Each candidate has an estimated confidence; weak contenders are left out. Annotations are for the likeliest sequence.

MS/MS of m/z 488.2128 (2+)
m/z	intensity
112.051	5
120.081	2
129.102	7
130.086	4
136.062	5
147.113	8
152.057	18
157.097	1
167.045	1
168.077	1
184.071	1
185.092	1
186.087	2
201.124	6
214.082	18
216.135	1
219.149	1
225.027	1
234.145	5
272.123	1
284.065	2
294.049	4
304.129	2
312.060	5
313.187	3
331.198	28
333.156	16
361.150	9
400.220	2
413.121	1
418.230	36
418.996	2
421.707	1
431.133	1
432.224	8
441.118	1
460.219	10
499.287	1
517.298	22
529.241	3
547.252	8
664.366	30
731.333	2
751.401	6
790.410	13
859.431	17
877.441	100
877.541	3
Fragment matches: 147.113 is y_1 +K; 234.145 is y_2 +S; 331.198 is y_3 +P; 418.230 is y_4 +S; 517.298 is y_5 +V; 664.366 is y_6 +F; 751.401 is y_7 +S; 225.027 is b_2 +S[Phospho]G; 312.060 is b_3 +S; 129.102 is y_1-18; 130.086 is y_1-17; 216.135 is y_2-18; 313.187 is y_3-18; 400.220 is y_4-18; 499.287 is y_5-18; 790.410 is y_8-18; 214.082 is b_3-98; 294.049 is b_3-18; 361.150 is b_4-98; 441.118 is b_4-18; 460.219 is b_5-98; 547.252 is b_6-98; 731.333 is b_8-98; 284.065 is a_3; 157.097 is int SP-28; 185.092 is int SP; 272.123 is int SPS; 120.081 is imm. F
Sequence: S[Phospho]GSFVSPSK
Estimated confidence: strong
Not ruled out: n/a
Mods: phosphorylation on S1; Formula: C39H63N10O17P; Calculated monoisotopic mass: 974.4110 Da; Source protein: Lamin (A0A913XHC1); Protein positions: 23-31; Residues the ladder does not order: S1-G2

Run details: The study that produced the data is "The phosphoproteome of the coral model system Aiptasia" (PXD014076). Source species: Exaiptasia diaphana. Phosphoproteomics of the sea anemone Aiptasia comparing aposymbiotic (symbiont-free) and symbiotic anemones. Recorded for this sample: material: whole anemones; extract: TiO2 phosphopeptide enrichment after high pH fractionation. Digested with trypsin. Where isotope peaks gave a fragment's charge, it was converted to its singly charged m/z.